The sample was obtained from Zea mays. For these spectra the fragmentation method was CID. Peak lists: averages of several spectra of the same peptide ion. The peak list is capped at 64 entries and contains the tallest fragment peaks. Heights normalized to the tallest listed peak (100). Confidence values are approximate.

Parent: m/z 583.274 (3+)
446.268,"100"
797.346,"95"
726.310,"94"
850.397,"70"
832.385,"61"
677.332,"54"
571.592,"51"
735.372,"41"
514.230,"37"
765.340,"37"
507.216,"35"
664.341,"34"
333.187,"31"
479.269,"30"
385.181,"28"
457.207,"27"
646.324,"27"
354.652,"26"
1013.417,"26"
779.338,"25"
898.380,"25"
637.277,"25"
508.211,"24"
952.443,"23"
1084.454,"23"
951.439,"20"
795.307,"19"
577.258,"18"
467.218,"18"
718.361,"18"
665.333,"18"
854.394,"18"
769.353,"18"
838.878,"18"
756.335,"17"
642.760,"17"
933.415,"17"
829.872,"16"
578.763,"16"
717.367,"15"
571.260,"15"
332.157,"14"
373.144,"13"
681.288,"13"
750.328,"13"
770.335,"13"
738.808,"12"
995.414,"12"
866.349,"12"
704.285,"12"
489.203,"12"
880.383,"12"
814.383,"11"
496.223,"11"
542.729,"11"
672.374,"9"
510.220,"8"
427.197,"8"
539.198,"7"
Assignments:
664.341	y4
735.372	y5
850.397	y6
951.439	y7
765.340	y13++
838.878	y14++
457.207	b4
514.230	b5
726.310	b7
797.346	b8
898.380	b9
1013.417	b10
507.216	b10++
1084.454	b11
542.729	b11++
332.157	y2-NH3
646.324	y4-H2O
718.361	y5-NH3
832.385	y6-H2O
933.415	y7-H2O
467.218	y7-H2O++
637.277	y11-H2O++
756.335	y13-H2O++
829.872	y14-H2O++
496.223	b5-H2O
354.652	b7-H2O++
779.338	b8-H2O
880.383	b9-H2O
995.414	b10-H2O
769.353	a8
577.258	p-H2O+++
665.333	y4 isotope
952.443	y7 isotope
Ranking:
  AFTHGPDATDAW(ox)LW(ox)K [very high]
Mods: oxidation on W12 and oxidation on W14
Monoisotopic mass: 1746.8002 Da
Explained intensity: 63%
Cleavages seen: 9 of 14
Order taken from the database: T3-H4, P6-D7, W12-K15